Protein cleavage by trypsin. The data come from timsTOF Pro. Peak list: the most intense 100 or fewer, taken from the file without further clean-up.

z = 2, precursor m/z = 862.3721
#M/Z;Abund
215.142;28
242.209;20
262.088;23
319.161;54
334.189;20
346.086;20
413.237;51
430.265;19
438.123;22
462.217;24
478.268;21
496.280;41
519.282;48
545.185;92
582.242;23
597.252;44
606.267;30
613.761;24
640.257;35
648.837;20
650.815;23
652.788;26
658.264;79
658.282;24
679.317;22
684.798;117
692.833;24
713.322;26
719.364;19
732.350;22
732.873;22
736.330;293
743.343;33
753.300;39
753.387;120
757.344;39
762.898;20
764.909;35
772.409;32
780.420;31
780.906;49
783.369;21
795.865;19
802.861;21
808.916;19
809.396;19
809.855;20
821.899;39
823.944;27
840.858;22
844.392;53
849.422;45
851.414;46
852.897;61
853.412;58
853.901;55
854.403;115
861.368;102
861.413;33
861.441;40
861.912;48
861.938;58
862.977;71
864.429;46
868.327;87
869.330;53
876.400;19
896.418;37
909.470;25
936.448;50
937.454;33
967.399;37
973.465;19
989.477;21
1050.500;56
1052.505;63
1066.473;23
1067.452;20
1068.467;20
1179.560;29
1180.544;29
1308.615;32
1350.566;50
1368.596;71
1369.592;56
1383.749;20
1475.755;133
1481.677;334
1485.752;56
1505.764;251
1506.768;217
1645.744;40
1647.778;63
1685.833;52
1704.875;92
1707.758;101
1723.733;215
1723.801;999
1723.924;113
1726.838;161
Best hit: DDDAGALVVDNGSGMC[Carbamidomethyl]K
Estimated probability: 85%
Runners-up: none close
Modified residues: carbamidomethylation on C16
Mass error: +6.2 ppm
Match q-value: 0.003
Precursor neutral mass: 1722.730 Da
Cleavage: one end was not made by the enzyme
Peak labels: 582.24 y5, 753.30 y7 +NG, 868.33 y8 +D, 967.40 y9 +V, 1066.47 y10 +V, 1179.56 y11 +L, 346.09 b3 +DDD, 545.19 b6 +AGA, 658.26 b7 +L, 757.34 b8 +V, 795.87 y16-H2O^2, 640.26 b7-H2O, 1067.45 b11-H2O, 1068.47 b11-NH3, 1723.73 prec, 869.33 y8 iso1